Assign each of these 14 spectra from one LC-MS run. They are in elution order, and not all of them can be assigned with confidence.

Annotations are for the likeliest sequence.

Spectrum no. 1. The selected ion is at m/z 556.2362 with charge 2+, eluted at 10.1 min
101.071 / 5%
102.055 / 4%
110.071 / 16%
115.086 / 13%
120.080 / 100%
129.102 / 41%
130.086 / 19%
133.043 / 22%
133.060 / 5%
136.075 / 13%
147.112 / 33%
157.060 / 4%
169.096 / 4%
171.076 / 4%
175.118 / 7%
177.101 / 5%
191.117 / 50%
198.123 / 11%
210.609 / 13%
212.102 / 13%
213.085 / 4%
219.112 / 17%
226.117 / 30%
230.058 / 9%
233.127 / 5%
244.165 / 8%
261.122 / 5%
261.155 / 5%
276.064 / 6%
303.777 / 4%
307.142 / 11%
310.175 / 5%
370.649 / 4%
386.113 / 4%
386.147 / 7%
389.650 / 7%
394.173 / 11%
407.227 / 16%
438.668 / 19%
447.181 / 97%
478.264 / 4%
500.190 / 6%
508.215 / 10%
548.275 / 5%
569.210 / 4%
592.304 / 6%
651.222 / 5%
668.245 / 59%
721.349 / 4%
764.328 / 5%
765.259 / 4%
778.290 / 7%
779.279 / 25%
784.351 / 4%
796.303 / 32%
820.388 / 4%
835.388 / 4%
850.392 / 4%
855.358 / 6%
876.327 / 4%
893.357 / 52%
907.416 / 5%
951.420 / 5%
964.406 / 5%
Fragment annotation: y1+ +K 147.112; y2+ +C[Carbamidomethyl] 307.142; y3+ +S 394.173; y4+ +N 508.215; y5+ +C[Carbamidomethyl] 668.245; y6+ +Q 796.303; y7+ +P 893.357; y7++ 447.181; b2+ +FA 219.112; y1-H2O+ 129.102; y1-NH3+ 130.086; y5-NH3+ 651.222; y6-H2O+ 778.290; y6-NH3+ 779.279; y6-H2O++ 389.650; y7-NH3+ 876.327; y7-NH3++ 438.668; a2+ 191.117; AP internal 169.096; PQ-CO internal 198.123; PQ internal 226.117; PQC[Carbamidomethyl] internal 386.147; PQC[Carbamidomethyl]N internal 500.190; imm(Q) 101.071; imm(F) 120.080; imm(C(cam)) 133.043
Matches:
1) FAPQC[Carbamidomethyl]NSC[Carbamidomethyl]K: 99%
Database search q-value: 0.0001; From protein: PDZ and LIM domain protein 5-like isoform X1 (LOC116308055, A0A6P8J2Q6); Termini: one end was not made by the enzyme

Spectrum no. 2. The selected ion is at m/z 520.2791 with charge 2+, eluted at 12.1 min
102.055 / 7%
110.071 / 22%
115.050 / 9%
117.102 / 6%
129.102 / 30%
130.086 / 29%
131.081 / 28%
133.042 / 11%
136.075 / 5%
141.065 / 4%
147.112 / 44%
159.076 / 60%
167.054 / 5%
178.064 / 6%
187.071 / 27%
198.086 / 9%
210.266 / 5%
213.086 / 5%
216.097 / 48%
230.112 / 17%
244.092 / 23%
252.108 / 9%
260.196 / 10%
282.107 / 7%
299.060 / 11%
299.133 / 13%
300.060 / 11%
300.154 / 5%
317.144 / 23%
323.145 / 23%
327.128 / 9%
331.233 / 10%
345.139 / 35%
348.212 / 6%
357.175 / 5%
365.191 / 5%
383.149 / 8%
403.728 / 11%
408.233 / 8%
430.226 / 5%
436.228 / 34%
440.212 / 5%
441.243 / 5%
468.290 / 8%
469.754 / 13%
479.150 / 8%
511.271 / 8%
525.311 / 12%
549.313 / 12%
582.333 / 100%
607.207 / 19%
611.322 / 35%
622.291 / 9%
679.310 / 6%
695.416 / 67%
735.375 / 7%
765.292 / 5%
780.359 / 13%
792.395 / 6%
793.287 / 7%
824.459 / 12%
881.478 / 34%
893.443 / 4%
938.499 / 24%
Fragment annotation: no assignments
Matches: no confident match

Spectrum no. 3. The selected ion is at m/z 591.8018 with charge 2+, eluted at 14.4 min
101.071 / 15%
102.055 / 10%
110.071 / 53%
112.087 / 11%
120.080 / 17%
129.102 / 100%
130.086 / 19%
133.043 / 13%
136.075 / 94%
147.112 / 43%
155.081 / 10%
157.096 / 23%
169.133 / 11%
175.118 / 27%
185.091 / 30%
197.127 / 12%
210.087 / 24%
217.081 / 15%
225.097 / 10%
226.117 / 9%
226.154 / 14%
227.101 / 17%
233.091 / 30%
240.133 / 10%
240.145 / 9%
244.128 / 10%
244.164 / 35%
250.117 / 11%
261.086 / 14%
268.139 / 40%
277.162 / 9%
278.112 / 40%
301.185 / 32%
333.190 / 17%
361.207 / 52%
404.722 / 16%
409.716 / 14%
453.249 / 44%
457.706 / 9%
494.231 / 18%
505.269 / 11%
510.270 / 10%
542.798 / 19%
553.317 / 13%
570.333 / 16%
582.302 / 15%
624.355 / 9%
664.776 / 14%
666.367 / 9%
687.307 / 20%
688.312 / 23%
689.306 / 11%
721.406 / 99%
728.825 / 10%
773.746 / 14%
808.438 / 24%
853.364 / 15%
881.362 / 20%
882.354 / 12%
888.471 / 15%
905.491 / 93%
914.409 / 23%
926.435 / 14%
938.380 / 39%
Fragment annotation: y1+ +R 175.118; y4+ +HLQ 553.317; y5+ +A 624.355; y6+ +P 721.406; y6++ 361.207; y7+ +S 808.438; y7++ 404.722; y8+ +P 905.491; y8++ 453.249; y9++ +N 510.270; b2+ +YN 278.112; y8-NH3+ 888.471; b2-NH3+ 261.086; a2+ 250.117; imm(Q) 101.071; imm(H) 110.071; imm(R-NH3) 112.087; imm(Y) 136.075
Matches:
1) YNPSPAHLQR: 99%
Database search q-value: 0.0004; From protein: Uncharacterized protein LOC116305672 (LOC116305672, A0A6P8IWP5); Termini: one end was not made by the enzyme

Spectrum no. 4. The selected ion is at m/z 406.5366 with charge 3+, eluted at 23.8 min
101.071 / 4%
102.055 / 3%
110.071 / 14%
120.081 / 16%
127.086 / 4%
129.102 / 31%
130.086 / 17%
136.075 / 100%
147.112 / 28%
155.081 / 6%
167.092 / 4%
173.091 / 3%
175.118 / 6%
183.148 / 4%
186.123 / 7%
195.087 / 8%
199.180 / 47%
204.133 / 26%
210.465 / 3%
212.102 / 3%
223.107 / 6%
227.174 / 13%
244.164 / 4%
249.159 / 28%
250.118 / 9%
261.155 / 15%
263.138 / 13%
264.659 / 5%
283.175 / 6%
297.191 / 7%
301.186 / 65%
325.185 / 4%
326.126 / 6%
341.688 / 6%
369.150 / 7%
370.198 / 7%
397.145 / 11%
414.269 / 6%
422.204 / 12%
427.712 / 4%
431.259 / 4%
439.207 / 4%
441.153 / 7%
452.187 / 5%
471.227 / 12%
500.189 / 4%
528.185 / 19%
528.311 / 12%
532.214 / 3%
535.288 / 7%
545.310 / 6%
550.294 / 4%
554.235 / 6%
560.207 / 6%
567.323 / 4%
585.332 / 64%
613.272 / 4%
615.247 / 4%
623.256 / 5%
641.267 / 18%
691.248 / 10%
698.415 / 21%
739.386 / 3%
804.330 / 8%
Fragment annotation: y1+ +K 147.112; y2+ +G 204.133; y3+ +P 301.186; y4+ +I 414.269; y5+ +M 545.310; y6++ +H 341.688; y7+ +G 739.386; y7++ 370.198; y8++ +D 427.712; y9++ +S 471.227; b7+ 804.330; y1-H2O+ 129.102; y1-NH3+ 130.086; y2-H2O+ 186.123; y3-H2O+ 283.175; a2+ 249.159; PG-CO internal 127.086; PG internal 155.081; GH-CO internal 167.092; GH internal 195.087; GHM internal 326.126; SDGH internal 397.145; GHMI internal 439.207; DGHM internal 441.153; imm(H) 110.071; imm(Y) 136.075
Matches:
1) LYSDGHMIPGK: 99%
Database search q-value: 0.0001; Termini: one end was not made by the enzyme

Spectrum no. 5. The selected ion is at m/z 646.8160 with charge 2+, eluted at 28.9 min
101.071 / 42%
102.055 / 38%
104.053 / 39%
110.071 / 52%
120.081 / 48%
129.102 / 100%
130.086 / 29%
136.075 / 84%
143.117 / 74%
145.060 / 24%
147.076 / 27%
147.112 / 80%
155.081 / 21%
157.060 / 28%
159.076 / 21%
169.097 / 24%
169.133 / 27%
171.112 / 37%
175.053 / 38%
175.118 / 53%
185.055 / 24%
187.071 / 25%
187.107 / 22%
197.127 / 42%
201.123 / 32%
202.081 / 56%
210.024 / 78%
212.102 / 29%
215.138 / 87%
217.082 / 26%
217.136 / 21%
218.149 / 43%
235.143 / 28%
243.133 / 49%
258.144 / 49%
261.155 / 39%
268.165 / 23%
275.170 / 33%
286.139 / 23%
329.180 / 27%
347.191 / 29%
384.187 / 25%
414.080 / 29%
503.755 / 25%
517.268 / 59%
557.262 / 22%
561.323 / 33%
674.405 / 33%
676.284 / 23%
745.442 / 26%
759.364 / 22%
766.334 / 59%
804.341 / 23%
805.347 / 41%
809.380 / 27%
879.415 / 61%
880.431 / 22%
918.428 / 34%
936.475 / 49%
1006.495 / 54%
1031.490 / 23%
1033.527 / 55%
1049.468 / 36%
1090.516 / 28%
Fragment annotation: y1+ +K 147.112; y2+ +Q 275.170; y9+ 936.475; y10+ +P 1033.527; y10++ 517.268; b2+ +SG 145.060; y1-H2O+ 129.102; y1-NH3+ 130.086; y2-NH3+ 258.144; imm(Q) 101.071; imm(F) 120.081
Matches:
1) SGNPGGAFTIDQK with an M+1 precursor: 80%
2) something else: 20%

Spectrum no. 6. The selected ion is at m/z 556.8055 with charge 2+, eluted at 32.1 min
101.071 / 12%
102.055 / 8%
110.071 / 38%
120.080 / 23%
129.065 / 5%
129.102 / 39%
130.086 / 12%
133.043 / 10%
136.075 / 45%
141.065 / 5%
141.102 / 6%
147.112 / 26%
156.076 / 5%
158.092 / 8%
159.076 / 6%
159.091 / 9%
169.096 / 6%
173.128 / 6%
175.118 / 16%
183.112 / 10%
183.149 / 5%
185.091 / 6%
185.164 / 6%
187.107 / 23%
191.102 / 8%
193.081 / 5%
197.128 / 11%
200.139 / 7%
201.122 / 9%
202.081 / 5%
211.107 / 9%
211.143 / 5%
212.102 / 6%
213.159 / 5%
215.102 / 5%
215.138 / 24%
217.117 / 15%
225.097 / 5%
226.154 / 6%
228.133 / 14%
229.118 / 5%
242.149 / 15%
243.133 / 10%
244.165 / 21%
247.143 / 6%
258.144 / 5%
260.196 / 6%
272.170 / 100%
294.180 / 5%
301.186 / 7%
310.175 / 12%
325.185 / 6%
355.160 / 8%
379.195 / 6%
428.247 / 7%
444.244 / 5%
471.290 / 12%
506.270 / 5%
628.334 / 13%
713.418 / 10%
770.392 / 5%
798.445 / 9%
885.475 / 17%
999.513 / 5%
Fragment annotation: y1+ +R 175.118; y2+ +P 272.170; y5+ +LQD 628.334; y7+ +GL 798.445; y8+ +S 885.475; y9+ +N 999.513; b2+ +LN 228.133; y1-NH3+ 158.092; b2-NH3+ 211.107; b4-NH3+ 355.160; a2+ 200.139; SGL internal 258.144; imm(Q) 101.071
Matches:
1) LNSGLLQDPR: 99%
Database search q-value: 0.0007; From protein: Stress-induced-phosphoprotein 1 (LOC116296946, A0A6P8I070); Termini: one end was not made by the enzyme

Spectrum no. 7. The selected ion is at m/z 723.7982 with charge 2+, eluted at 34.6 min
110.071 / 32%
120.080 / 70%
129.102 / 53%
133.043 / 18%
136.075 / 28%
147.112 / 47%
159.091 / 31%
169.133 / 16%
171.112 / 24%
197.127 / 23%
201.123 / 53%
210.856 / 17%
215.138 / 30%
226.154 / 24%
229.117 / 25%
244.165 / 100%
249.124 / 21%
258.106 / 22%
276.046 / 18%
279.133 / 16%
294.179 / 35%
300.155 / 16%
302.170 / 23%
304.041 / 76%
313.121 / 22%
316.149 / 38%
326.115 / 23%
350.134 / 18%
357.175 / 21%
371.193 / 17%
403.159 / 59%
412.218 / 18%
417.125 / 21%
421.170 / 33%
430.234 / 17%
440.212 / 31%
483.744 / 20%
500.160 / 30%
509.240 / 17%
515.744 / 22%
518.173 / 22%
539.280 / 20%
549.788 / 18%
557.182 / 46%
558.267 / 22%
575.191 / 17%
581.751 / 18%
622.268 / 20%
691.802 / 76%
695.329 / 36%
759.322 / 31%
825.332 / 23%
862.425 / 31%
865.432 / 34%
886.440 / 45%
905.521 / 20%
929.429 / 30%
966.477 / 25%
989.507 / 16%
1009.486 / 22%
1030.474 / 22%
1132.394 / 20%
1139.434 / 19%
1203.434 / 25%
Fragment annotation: y1+ +K 147.112; y2+ +P 244.165; y5+ +M[Oxidation]C[Carbamidomethyl]A 622.268; y6+ +H 759.322; y8+ +GL 929.429; y9+ +T 1030.474; y9++ 515.744; b2+ +C[Pyro-carbamidomethyl]C[Carbamidomethyl] 304.041; b3+ +L 417.125; b4+ +T 518.173; b5+ +G 575.191; b7+ +LH 825.332; b9+ +M[Oxidation]C[Carbamidomethyl] 1132.394; b10+ +A 1203.434; y1-H2O+ 129.102; y2-H2O+ 226.154; y5-CH4SO+ 558.267; y6-CH4SO+ 695.329; y8-CH4SO+ 865.432; y9-CH4SO+ 966.477; y9-CH4SO++ 483.744; b4-H2O+ 500.160; b5-H2O+ 557.182; b10-CH4SO+ 1139.434; a2+ 276.046; precursor-CH4SO++ 691.802; imm(H) 110.071; imm(C(cam)) 133.043
Matches:
1) C[Pyro-carbamidomethyl]C[Carbamidomethyl]LTGLHM[Oxidation]C[Carbamidomethyl]APK: 90%
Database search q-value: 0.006; From protein: Uncharacterized protein LOC116296194 (LOC116296194, A0A6P8HUF2)

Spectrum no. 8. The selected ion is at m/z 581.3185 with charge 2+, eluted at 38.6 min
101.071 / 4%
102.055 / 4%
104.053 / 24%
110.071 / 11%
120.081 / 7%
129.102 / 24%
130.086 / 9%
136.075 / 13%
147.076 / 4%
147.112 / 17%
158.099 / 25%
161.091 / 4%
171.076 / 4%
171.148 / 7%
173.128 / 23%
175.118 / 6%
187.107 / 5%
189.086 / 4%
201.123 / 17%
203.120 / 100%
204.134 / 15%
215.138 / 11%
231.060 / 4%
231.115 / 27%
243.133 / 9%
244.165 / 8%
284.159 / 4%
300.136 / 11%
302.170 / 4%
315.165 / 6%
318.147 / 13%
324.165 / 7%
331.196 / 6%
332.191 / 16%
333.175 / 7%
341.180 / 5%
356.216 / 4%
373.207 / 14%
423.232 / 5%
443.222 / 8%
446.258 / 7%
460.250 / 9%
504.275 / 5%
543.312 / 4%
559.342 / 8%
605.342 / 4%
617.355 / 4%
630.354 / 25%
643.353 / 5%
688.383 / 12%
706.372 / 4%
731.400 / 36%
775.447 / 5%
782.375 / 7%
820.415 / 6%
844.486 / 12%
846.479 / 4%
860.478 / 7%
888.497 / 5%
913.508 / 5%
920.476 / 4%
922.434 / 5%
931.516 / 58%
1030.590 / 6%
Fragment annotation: y1+ +K 147.112; y2+ +G 204.134; y4+ +GA 332.191; y5+ +Q 460.250; y7+ +GL 630.354; y8+ +T 731.400; y9+ +L 844.486; y10+ +S 931.516; y11+ +V 1030.590; b2+ +MV 231.115; b3+ +S 318.147; y1-H2O+ 129.102; y1-NH3+ 130.086; y2-NH3+ 187.107; y4-NH3+ 315.165; y5-NH3+ 443.222; y10-H2O+ 913.508; b3-H2O+ 300.136; a2+ 203.120; SL-CO internal 173.128; SL internal 201.123; LT internal 215.138; SLT-H2O internal 284.159; SLT internal 302.170; imm(Q) 101.071; imm(M) 104.053
Matches:
1) MVSLTGLQGAGK: 99%
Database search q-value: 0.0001; From protein: Very long-chain specific acyl-CoA dehydrogenase, mitochondrial (LOC116295518, A0A6P8HV19); Termini: one end was not made by the enzyme

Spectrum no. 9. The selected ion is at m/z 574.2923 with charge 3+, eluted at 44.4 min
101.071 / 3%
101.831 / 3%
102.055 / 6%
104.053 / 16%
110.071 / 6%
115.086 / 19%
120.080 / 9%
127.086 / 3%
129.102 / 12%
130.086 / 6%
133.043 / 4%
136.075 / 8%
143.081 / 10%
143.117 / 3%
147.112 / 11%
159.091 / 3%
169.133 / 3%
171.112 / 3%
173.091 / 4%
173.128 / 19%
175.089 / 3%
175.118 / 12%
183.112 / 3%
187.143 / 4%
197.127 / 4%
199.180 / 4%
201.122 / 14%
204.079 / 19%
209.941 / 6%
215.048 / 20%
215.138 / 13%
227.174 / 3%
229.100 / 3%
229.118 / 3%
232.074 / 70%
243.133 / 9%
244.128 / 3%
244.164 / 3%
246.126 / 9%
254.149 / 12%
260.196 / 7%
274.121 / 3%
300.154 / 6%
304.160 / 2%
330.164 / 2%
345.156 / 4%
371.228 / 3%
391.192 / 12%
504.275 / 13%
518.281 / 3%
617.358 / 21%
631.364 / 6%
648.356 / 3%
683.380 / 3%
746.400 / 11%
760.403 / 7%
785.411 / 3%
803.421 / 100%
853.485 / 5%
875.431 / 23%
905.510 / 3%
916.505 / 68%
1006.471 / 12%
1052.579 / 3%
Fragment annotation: y1+ +K 147.112; y2+ +L 260.196; y4+ +EE 518.281; y5+ +L 631.364; y6+ +E 760.403; y7+ +D 875.431; y8+ +M 1006.471; y1-H2O+ 129.102; y1-NH3+ 130.086; y3-H2O+ 371.228; a1+ 102.055; a2+ 173.091; imm(M) 104.053
Matches:
1) EAELKAAMDELEELK with an M+2 precursor: 90%
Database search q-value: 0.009; From protein: Coiled-coil domain-containing protein 151-like (LOC116308129, A0A6P8J9D0)

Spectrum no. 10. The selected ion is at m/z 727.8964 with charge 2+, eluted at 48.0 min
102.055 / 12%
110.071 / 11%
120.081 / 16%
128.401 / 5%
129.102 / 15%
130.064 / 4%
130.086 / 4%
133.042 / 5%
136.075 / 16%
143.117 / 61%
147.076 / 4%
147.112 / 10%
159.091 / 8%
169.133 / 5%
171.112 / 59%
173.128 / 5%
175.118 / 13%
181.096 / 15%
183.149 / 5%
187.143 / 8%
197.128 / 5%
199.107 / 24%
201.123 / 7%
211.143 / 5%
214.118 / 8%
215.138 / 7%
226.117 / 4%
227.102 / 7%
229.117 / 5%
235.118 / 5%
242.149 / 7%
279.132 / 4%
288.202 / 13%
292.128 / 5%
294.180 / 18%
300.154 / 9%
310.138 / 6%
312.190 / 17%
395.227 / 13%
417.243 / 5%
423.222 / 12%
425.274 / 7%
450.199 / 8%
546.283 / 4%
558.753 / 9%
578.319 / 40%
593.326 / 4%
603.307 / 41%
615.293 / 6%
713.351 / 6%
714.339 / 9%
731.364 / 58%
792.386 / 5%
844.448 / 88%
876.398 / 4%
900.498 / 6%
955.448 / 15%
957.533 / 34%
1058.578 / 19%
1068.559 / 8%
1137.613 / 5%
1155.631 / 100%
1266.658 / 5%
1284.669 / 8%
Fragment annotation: y1+ +R 175.118; y2+ +L 288.202; y3+ +E 417.243; y4+ +E 546.283; y5+ +G 603.307; y6+ +Q 731.364; y7+ +I 844.448; y8+ +I 957.533; y9+ +T 1058.578; y10+ +P 1155.631; y10++ 578.319; y11+ +E 1284.669; b2+ +GI 171.112; b3+ +E 300.154; y6-H2O+ 713.351; y6-NH3+ 714.339; y10-H2O+ 1137.613; y11-H2O+ 1266.658; b6-H2O+ 593.326; a2+ 143.117; PT-H2O internal 181.096; TI-CO internal 187.143; TI-H2O internal 197.128; PT internal 199.107; TI internal 215.138; EP internal 227.102; IQ internal 242.149; PTI-H2O internal 294.180; PTI internal 312.190; PTII internal 425.274; imm(E) 102.055
Matches:
1) GIEPTIIQGEELR: 99%
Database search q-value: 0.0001; From protein: Probable aminopeptidase NPEPL1 (LOC116306163, A0A6P8IY42); Termini: one end was not made by the enzyme

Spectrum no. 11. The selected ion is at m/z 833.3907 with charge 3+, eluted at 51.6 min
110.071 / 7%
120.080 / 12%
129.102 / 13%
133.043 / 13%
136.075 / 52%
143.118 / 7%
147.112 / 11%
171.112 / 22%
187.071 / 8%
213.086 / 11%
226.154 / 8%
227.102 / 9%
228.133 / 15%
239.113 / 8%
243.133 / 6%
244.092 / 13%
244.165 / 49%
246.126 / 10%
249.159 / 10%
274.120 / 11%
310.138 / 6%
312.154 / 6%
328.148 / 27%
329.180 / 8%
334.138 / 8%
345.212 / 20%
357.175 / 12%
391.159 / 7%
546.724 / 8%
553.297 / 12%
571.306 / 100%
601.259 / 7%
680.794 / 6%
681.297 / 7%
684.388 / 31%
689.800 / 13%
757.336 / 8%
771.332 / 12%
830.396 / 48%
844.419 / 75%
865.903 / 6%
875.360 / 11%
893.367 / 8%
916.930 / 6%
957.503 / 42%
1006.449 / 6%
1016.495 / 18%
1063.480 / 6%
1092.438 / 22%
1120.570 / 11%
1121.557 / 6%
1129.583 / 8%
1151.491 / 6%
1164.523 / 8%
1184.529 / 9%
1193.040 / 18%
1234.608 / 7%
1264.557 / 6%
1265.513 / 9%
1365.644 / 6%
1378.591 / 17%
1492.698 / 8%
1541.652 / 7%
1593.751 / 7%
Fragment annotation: y1+ +K 147.112; y2+ +P 244.165; y3+ +T 345.212; y5+ +PE 571.306; y6+ +L 684.388; y7+ +C[Carbamidomethyl] 844.419; y21++ 1164.523; y22++ +G 1193.040; b2+ +IG 171.112; b3+ +G 228.133; b4+ +E 357.175; y1-H2O+ 129.102; y2-H2O+ 226.154; y5-H2O+ 553.297; y22-NH3++ 1184.529; a2+ 143.118; a4+ 329.180; GE internal 187.071; PE internal 227.102; GGE internal 244.092; C[Carbamidomethyl]L-CO internal 246.126; C[Carbamidomethyl]L internal 274.120; PET-H2O internal 310.138; PET internal 328.148; imm(H) 110.071; imm(C(cam)) 133.043; imm(Y) 136.075
Matches:
1) IGGEYYSHKGGGAN[Deamidated]YVC[Carbamidomethyl]LPETPK: 75%
2) something else: 25%

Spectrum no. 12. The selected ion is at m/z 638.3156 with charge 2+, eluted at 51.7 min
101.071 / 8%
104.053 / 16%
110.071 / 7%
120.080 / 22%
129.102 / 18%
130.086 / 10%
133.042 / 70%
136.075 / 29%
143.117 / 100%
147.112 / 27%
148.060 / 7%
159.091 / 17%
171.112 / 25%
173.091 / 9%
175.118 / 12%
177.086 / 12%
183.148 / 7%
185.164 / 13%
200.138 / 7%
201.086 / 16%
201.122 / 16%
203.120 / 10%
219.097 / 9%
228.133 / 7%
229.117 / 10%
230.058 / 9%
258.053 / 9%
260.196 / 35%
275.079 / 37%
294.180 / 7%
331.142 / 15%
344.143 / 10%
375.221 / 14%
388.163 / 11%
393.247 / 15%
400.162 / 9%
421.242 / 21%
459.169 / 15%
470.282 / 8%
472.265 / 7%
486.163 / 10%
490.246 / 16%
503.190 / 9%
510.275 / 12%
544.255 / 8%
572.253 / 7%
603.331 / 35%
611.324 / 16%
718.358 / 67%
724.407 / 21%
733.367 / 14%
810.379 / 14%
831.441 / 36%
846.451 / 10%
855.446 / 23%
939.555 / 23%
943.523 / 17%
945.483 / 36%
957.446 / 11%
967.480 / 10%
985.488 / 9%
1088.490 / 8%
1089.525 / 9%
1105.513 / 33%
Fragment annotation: y1+ +K 147.112; y2+ +L 260.196; y3+ +D 375.221; y4+ +D 490.246; y5+ +L 603.331; y6+ +D 718.358; y7+ +I 831.441; y8+ +N 945.483; y9+ +C[Carbamidomethyl] 1105.513; b2+ +GI 171.112; b3+ +C[Carbamidomethyl] 331.142; y1-H2O+ 129.102; y1-NH3+ 130.086; y9-NH3+ 1088.490; y9-H2O++ 544.255; a2+ 143.117; NI-CO internal 200.138; ID-CO internal 201.122; NI internal 228.133; ID internal 229.117; C[Carbamidomethyl]N internal 275.079; DLD internal 344.143; IC[Carbamidomethyl]N internal 388.163; DLDD internal 459.169; C[Carbamidomethyl]NID internal 503.190; imm(C(cam)) 133.042
Matches:
1) GIC[Carbamidomethyl]NIDLDDLK: 99%
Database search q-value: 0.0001; From protein: Uncharacterized protein LOC116289893 (LOC116289893, A0A6P8HC41); Termini: one end was not made by the enzyme

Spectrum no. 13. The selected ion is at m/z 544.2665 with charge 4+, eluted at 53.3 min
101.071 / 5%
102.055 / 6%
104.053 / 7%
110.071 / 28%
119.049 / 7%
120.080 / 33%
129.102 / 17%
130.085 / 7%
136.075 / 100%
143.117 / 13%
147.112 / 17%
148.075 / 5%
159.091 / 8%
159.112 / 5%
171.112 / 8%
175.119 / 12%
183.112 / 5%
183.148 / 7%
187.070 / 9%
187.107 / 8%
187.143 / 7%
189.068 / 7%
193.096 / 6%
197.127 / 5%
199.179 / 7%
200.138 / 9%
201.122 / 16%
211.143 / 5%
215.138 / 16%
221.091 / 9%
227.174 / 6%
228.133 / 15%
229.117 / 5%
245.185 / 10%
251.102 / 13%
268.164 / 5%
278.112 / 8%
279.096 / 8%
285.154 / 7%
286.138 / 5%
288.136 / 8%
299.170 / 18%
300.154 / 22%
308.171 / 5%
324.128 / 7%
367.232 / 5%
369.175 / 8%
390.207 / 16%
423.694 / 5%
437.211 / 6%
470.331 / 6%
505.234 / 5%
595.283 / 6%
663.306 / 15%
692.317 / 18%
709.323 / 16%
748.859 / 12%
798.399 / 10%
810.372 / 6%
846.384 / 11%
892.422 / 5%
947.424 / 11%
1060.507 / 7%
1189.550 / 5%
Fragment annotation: y1+ +R 175.119; y4+ +GTG 390.207; y5+ +D 505.234; y7+ +GF 709.323; y8+ +H 846.384; y8++ 423.694; y9+ +T 947.424; y10+ +I 1060.507; y11+ +E 1189.550; y11++ 595.283; y13++ +GH 692.317; y14++ +I 748.859; y15++ +V 798.399; y17++ +GM 892.422; b2+ +YG 221.091; b3+ +G 278.112; a2+ 193.096; GI-CO internal 143.117; GI internal 171.112; IT-CO internal 187.143; GM internal 189.068; IT-H2O internal 197.127; IT internal 215.138; GGI internal 228.133; GGIG internal 285.154; GMV internal 288.136; IGH internal 308.171; GHE internal 324.128; IGHE internal 437.211; imm(E) 102.055; imm(M) 104.053; imm(H) 110.071; imm(F) 120.080; imm(Y) 136.075
Matches:
1) YGGIGMVIGHEITHGFDGTGR: 99%
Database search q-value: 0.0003; From protein: Neprilysin-like (LOC116290885, A0A6P8HBR9); Termini: one end was not made by the enzyme

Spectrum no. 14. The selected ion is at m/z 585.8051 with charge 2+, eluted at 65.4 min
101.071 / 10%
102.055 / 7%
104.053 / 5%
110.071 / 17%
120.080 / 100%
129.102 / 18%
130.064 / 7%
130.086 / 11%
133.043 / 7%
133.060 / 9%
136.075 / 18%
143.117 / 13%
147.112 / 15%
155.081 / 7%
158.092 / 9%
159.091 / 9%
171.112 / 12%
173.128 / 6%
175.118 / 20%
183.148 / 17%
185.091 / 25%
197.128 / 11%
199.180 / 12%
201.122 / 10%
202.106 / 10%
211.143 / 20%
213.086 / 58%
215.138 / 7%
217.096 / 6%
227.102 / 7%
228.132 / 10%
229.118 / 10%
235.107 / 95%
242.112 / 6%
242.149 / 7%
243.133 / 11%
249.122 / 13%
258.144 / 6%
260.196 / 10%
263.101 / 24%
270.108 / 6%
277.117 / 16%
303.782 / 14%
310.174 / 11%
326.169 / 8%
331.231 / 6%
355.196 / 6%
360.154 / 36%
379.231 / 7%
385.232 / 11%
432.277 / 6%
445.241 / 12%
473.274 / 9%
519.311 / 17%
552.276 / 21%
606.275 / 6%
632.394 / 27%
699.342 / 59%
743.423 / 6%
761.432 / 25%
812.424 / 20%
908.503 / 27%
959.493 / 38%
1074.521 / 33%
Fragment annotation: y1+ +K 147.112; y2+ +I 260.196; y3+ +A 331.231; y4+ +T 432.277; y5+ +S 519.311; y6+ +L 632.394; y7+ +E 761.432; y8+ +F 908.503; b2+ +DF 263.101; y1-H2O+ 129.102; y1-NH3+ 130.086; y7-H2O+ 743.423; a2+ 235.107; imm(E) 102.055; imm(F) 120.080
Matches:
1) DFFELSTAIK: 99%
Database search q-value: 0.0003; From protein: Collagen alpha-1(XXV) chain-like (LOC116295827, A0A6P8HW93); Termini: one end was not made by the enzyme

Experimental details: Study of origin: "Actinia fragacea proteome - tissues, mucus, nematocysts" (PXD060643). The sample was obtained from Actinia fragacea. Sample details: extract: SDT buffer protein extract, trypsin digest. Digested with trypsin. Setup: Q Exactive HF, HCD.